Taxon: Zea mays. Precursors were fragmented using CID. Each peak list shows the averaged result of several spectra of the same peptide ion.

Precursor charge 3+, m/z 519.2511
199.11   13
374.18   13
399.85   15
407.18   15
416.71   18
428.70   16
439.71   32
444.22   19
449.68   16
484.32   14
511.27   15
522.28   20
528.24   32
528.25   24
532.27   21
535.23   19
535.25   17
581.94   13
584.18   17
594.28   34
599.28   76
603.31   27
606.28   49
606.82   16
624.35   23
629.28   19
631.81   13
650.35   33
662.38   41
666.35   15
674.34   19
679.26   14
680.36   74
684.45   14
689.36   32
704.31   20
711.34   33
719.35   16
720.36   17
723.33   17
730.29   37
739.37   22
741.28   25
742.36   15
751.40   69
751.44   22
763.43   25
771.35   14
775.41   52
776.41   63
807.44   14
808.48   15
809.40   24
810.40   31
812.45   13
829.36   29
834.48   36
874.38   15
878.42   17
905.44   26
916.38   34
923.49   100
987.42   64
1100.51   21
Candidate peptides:
  TAWPLASVDSHEDK 0.99
Calculated mass: 1554.7314 Da
Intensity explained: 17%
Peak assignments:
- y4, 528.24
- y11(2+), 599.28
- y6, 730.29
- y7, 829.36
- y8, 916.38
- y9, 987.42
- y10, 1100.51